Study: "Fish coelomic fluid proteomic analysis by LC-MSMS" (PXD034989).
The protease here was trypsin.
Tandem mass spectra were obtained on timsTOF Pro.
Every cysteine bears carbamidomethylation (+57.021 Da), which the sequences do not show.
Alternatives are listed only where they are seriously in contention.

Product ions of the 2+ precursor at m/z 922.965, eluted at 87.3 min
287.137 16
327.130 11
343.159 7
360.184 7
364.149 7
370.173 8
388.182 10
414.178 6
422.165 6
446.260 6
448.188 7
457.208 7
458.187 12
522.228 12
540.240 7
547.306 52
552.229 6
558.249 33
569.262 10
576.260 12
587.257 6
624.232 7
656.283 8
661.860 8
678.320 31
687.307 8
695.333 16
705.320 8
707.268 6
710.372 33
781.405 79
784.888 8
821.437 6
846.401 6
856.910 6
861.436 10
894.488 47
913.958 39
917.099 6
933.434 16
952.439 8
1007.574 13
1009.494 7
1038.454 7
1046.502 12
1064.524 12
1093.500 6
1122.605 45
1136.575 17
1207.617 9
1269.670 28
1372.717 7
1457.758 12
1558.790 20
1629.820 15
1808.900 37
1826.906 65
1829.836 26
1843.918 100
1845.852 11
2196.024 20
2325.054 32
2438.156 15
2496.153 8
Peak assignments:
* 446.26 = y(4)
* 547.31 = y(5)
* 710.37 = y(6)
* 781.41 = y(7)
* 894.49 = y(8)
* 1007.57 = y(9)
* 1122.61 = y(10)
* 1269.67 = y(11)
* 1457.76 = y(13)
* 1558.79 = y(14)
* 1629.82 = y(15)
* 287.14 = b(3)
* 388.18 = b(4)
* 576.26 = b(6)
* 1064.52 = b(10)
* 370.17 = b(4)-H2O
* 457.21 = b(5)-H2O
* 458.19 = b(5)-NH3
* 558.25 = b(6)-H2O
* 705.32 = b(7)-H2O
* 933.43 = b(9)-H2O
* 1046.50 = b(10)-H2O
* 360.18 = a(4)
* 913.96 = precursor-H2O++
* 364.15 = internal-TFD
Interpretation: SQATSTFDLLAYTLDAK
P(correct): 0.99
Other contenders: n/a
Chemical formula: C82H129N19O29; Bond coverage: 11 of 16; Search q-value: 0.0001; Neutral mass: 1843.915 Da; Order taken from the database: S1-Q2, S5-T6, L14-K17